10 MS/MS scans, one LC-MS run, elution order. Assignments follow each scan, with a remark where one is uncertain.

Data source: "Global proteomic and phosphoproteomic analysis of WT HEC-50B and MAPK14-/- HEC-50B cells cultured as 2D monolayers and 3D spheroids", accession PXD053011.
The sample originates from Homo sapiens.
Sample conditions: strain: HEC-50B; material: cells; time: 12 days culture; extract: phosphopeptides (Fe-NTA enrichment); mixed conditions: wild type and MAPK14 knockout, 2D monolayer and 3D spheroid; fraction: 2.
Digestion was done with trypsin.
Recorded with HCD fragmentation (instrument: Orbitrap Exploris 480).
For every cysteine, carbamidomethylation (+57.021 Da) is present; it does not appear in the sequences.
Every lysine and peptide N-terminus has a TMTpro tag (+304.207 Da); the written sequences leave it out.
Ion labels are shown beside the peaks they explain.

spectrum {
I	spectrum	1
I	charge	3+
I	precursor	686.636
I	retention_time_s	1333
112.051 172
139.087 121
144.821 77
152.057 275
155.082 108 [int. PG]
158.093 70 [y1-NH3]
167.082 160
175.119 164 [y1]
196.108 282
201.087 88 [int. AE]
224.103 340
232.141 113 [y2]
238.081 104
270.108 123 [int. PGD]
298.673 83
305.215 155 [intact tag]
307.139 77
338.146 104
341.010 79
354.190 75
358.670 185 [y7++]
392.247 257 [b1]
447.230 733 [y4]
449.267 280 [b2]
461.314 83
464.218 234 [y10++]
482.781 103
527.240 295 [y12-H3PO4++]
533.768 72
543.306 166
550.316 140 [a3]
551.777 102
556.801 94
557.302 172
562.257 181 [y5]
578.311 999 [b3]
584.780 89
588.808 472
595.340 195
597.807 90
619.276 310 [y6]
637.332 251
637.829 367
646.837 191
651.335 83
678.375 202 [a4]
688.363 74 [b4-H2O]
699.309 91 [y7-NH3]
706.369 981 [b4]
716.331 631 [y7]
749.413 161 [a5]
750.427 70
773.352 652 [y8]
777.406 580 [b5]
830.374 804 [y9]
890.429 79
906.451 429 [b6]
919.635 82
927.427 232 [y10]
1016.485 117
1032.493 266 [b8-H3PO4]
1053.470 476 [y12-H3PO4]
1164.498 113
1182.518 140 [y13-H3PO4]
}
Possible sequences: {"SGEQAEGS[+79.9663]PGGPGDSQGR as its M+1 isotope": "99%"}
Modifications: phosphorylation on S8
Explained intensity: 67%
Bond coverage: 15 of 17
Residues the ladder does not order: G7-S8, S15-Q16

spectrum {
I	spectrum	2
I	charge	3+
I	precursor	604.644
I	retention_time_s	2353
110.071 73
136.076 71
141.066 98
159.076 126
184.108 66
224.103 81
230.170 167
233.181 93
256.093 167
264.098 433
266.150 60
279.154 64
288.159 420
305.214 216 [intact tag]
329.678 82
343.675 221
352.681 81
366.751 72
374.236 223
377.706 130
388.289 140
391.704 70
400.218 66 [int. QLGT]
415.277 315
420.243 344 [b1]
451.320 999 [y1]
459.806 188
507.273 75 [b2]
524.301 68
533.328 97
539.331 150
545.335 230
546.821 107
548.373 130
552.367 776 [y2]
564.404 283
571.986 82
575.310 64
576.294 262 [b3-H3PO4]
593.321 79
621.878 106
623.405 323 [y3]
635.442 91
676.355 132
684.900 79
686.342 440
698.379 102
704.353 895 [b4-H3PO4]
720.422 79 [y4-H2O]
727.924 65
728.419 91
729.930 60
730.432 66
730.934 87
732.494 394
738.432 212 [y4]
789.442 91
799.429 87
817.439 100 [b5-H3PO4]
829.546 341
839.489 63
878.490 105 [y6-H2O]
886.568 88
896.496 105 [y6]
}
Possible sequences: {"DSS[+79.9663]QLGTDATK as its M+1 isotope": "98%"}
Modifications: phosphorylation on S3
Explained intensity: 39%
Bond coverage: 7 of 10
Residues the ladder does not order: S3-L5, G6-T7

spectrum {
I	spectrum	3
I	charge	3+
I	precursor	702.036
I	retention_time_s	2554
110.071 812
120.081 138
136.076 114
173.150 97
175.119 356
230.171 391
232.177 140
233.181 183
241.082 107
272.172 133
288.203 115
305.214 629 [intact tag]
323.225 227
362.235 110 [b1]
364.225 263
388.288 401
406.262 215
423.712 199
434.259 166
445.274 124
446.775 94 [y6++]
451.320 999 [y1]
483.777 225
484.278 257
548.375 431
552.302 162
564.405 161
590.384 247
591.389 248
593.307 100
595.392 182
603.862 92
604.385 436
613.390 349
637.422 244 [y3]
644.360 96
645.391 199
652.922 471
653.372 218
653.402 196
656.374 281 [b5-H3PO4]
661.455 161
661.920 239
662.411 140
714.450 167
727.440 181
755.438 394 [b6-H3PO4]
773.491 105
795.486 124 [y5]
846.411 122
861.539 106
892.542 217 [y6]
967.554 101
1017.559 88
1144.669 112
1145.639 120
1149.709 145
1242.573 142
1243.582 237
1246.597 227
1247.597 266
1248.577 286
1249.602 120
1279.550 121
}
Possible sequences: {"GGPAS[+79.9663]VPSSSPGTSVK as its M+1 isotope": "80%"}

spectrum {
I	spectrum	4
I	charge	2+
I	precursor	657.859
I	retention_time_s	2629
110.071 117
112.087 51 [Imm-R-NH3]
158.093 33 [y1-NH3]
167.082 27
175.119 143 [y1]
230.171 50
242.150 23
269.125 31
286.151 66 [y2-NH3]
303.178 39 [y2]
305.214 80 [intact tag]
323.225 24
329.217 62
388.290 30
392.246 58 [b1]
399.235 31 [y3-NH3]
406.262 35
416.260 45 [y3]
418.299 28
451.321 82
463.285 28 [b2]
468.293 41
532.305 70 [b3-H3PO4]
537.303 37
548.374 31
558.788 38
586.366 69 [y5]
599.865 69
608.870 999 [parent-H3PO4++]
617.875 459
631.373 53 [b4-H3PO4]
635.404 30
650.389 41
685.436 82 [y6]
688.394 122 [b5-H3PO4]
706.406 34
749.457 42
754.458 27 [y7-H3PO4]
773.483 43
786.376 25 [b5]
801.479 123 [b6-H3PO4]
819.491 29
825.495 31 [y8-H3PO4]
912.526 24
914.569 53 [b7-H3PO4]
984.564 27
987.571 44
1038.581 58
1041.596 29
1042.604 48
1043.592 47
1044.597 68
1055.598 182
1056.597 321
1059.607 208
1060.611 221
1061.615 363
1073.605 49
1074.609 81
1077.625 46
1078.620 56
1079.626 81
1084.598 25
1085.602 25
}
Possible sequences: {"SAS[+79.9663]VGIIQR": "99%"}
Modifications: phosphorylation on S3
Explained intensity: 40%
Bond coverage: 8 of 8
Termini: one end was not made by the enzyme
Residues the ladder does not order: none

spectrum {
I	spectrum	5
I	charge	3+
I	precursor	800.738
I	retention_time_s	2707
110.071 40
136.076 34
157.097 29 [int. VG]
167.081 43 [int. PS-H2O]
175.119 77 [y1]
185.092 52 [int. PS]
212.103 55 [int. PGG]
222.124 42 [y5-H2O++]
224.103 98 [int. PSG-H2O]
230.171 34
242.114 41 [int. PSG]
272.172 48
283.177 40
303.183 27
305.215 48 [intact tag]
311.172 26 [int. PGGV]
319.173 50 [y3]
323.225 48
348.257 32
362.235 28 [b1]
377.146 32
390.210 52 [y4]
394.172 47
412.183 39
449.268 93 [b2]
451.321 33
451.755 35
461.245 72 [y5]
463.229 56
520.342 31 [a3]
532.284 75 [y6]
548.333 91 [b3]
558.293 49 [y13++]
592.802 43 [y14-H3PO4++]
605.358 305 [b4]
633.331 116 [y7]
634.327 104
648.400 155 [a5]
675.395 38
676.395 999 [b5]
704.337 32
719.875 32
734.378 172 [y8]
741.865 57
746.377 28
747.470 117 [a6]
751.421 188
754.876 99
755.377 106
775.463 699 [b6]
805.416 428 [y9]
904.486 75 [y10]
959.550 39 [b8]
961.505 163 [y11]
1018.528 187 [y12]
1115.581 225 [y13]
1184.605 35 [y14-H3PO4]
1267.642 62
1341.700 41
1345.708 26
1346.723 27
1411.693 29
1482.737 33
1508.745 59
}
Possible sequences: {"GSVGAVPSGTS[+79.9663]PGGVATTAAAGSR as its M+1 isotope": "95%"}
Modifications: phosphorylation on S11
Explained intensity: 76%
Bond coverage: 19 of 23
Residues the ladder does not order: P7-S8, G9-S11, G22-S23

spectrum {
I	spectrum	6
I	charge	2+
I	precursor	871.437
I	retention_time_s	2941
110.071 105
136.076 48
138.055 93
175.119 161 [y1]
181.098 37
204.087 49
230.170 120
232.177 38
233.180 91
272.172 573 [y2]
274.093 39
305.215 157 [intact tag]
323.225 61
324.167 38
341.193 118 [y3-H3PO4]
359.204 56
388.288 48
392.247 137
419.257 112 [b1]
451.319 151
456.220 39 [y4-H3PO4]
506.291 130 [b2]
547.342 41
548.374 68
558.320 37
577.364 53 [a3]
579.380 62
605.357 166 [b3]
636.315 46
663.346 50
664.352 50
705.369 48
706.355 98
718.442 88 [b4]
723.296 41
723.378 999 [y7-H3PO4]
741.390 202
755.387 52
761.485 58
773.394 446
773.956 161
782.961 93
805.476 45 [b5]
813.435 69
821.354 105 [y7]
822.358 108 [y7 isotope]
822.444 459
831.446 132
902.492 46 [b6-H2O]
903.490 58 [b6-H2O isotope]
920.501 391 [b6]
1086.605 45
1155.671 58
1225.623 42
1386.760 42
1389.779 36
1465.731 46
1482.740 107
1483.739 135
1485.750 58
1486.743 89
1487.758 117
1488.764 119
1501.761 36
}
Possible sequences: {"NSVLSDPGLDS[+79.9663]PR as its M+1 isotope": "90%"}
Modifications: phosphorylation on S11
Explained intensity: 44%
Bond coverage: 8 of 12
Residues the ladder does not order: P7-S11

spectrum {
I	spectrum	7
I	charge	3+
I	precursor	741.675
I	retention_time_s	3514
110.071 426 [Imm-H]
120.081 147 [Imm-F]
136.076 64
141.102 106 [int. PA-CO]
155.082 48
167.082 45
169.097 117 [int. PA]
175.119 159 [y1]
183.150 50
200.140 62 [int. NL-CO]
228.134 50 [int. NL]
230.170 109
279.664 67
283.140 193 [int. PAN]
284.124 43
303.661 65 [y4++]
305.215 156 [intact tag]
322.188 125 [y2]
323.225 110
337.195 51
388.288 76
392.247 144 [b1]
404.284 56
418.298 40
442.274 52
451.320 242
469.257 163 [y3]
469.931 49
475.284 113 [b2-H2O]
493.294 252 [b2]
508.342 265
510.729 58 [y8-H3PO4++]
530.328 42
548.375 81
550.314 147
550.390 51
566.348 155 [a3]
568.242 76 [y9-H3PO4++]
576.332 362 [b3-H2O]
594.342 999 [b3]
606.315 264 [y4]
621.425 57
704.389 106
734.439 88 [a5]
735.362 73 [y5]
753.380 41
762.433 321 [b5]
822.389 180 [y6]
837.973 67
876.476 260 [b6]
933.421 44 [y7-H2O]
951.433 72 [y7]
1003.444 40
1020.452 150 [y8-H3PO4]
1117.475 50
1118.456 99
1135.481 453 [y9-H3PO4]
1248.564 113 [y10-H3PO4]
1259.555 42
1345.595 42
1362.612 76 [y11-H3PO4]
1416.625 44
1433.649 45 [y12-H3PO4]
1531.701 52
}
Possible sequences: {"STTPANLDS[+79.9663]ESEHFFR as its M+1 isotope": "99%"}
Modifications: phosphorylation on S9
Explained intensity: 72%
Bond coverage: 12 of 15
Residues the ladder does not order: P4-A5, L7-S9

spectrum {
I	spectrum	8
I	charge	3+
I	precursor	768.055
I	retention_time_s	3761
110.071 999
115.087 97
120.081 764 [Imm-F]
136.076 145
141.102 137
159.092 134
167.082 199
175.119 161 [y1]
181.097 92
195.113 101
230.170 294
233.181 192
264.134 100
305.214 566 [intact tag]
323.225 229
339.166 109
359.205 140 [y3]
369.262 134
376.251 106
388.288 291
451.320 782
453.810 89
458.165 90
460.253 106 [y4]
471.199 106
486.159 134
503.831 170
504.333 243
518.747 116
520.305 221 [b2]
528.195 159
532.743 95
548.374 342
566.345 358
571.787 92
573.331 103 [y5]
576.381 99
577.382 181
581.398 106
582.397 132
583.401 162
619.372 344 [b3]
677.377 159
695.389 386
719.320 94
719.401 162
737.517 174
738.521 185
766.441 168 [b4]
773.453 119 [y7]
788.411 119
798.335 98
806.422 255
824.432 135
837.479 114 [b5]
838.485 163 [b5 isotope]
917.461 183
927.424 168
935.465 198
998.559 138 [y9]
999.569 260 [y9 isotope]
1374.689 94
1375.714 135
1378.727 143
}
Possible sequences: {"SQVFASDS[+79.9663]PPQSLLTPSR as its M+1 isotope": "70%", "SQVFAS[+79.9663]DSPPQSLLTPSR as its M+1 isotope": "25%"}
Positional isomers that this scan does not fully resolve.

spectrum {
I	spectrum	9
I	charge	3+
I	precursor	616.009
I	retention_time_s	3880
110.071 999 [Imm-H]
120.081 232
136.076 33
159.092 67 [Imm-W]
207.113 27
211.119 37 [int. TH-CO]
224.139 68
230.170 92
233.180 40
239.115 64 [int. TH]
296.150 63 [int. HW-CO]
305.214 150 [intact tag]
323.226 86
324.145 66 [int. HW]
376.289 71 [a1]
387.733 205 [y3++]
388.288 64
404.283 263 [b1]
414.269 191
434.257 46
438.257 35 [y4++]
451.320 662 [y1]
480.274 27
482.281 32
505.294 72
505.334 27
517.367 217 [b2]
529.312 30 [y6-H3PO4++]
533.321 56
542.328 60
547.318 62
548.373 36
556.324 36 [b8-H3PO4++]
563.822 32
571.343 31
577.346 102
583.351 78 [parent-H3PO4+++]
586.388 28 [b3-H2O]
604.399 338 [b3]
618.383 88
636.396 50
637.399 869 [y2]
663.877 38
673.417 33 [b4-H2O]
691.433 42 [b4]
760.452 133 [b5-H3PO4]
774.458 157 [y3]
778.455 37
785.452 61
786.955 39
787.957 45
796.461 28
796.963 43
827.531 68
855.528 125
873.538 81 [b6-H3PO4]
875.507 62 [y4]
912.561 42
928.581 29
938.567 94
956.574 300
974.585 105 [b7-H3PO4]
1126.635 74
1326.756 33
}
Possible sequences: {"VLSSS[+79.9663]LTHWK": "98%"}
Modifications: phosphorylation on S5
Explained intensity: 65%
Bond coverage: 8 of 9
Termini: one end was not made by the enzyme
Residues the ladder does not order: S5-L6

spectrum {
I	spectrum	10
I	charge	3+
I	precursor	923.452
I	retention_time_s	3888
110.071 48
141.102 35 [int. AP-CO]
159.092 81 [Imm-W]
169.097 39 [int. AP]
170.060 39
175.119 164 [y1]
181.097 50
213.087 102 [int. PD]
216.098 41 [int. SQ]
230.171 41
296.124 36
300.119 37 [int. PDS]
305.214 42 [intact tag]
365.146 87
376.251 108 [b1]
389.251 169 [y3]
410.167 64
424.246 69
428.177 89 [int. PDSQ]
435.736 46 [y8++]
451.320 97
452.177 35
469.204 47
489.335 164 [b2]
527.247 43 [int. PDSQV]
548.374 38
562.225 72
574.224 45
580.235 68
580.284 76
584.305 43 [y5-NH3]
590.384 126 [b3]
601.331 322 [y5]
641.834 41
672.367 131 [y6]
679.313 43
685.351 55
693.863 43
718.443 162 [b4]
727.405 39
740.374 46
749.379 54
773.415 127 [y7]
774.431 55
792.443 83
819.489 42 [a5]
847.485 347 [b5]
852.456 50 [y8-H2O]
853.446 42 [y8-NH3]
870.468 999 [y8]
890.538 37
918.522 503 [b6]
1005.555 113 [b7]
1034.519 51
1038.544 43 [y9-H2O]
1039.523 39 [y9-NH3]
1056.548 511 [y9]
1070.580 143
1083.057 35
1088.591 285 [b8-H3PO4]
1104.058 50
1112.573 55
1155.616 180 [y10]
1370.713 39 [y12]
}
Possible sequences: {"ALTQEAST[+79.9663]PDSQVWPTAPDITR": "90%", "ALTQEASTPDS[+79.9663]QVWPTAPDITR": "5%"}
Positional isomers that this scan does not fully resolve.
Modifications: phosphorylation on T8
Explained intensity: 75%
Bond coverage: 16 of 21
Termini: one end was not made by the enzyme
Residues the ladder does not order: T8-D10, S11-Q12, P18-D19, I20-T21